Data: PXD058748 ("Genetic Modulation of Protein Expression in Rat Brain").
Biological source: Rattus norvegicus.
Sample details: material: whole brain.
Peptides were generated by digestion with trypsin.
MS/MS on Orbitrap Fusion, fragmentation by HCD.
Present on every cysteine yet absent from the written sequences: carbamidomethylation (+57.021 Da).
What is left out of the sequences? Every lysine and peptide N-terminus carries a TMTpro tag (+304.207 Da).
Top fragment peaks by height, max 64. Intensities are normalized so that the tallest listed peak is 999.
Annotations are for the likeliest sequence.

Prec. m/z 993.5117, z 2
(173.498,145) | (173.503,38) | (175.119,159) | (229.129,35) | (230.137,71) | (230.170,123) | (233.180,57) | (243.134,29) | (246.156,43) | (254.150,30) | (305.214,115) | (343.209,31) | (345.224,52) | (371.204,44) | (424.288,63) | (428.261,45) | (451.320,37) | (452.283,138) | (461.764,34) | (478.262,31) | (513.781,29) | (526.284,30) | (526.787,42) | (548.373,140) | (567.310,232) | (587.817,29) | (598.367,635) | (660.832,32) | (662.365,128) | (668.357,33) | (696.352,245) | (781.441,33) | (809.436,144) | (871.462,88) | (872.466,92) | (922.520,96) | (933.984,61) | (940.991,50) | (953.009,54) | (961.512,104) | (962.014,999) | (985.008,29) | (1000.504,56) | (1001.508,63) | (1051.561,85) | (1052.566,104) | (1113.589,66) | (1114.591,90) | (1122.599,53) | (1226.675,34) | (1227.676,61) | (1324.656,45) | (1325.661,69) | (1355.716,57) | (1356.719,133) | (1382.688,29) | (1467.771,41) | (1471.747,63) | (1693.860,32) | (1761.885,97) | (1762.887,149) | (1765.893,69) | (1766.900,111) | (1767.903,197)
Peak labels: y1 = 175.119, y2 = 246.156, y3 = 345.224, y6 = 662.365, b1 = 452.283, b2 = 567.310, b3 = 696.352, b4 = 809.436, b5 = 922.520, b6 = 1051.561, b7 = 1122.599, b9 = 1324.656, y2-17 = 229.129, y4-64 = 428.261, y6-64 = 598.367, y9-64 = 871.462, y10-64 = 1000.504, y11-64 = 1113.589, y12-64 = 1226.675, y13-64 = 1355.716, a1 = 424.288, a3 = 668.357, a4 = 781.441, p-64(2+) = 961.512, p-17(2+) = 985.008, intact tag = 305.214, y9-64 M+1 = 872.466, y10-64 M+1 = 1001.508, b6 M+1 = 1052.566, y11-64 M+1 = 1114.591, b9 M+1 = 1325.661
Assignment: FDEILEASDGIM(+15.99)VAR [99%]
Formula: C80[13C]7H141N19[15N]2O29S; Monoisotopic mass: 1985.0100 Da; Precursor mass error: -0.6 ppm; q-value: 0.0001; Precursor neutral mass: 1985.009 Da; Order not fixed by the main ion series: S8-D9, G10-M12